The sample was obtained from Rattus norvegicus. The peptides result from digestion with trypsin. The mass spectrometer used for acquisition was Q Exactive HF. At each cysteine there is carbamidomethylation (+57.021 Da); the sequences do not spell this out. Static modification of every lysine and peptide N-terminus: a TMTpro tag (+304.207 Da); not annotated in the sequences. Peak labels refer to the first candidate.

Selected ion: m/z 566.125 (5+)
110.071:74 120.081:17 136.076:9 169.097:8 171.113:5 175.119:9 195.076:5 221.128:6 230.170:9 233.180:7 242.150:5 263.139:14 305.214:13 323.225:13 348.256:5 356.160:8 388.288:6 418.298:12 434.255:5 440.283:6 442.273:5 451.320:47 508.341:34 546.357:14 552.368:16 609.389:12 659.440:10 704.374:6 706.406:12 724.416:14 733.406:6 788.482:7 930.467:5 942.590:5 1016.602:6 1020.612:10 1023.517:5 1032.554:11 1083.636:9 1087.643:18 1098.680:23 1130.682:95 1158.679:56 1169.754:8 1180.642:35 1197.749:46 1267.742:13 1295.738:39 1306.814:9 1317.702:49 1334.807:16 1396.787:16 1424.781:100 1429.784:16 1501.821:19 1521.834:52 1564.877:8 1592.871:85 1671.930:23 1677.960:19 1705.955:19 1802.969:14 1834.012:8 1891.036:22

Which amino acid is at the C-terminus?
Lysine, written K.

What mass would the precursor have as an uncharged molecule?
Taking the proton mass 1.00728 off the m/z and then multiplying by 5 gives 2825.589 Da.

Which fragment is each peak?
451.320 y1 +K, 508.341 y2 +G, 609.389 y3 +T, 724.416 y4 +D, 1016.602 b6, 1087.643 b7 +A, 1158.679 b8 +A, 1295.738 b9 +H, 1424.781 b10 +E, 1521.834 b11 +P, 1592.871 b12 +A, 1705.955 b13 +I, 1834.012 b14 +Q, 1891.036 b15 +G, 706.406 y4-H2O, 1130.682 a8, 1267.742 a9, 1396.787 a10, 1564.877 a12, 1677.960 a13, 169.097 internal-PA, 242.150 internal-IQ, 110.071 Imm-H, 305.214 tag ion

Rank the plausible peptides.
RLEAELAAHEPAIQGVLDTGK
Confidence: 0.98

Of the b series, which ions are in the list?
b6, b7, b8, b9, b10, b11, b12, b13, b14 and b15.

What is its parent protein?
Spectrin alpha chain, non-erythrocytic 1 (Sptan1, P16086), residues 1808 to 1828 (other genes whose proteins hold it: 2).

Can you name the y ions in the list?
y1, y2, y3 and y4.

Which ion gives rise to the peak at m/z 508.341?
The m/z 508.341 peak is y2, meaning the last 2 residues (GK), charge 1+.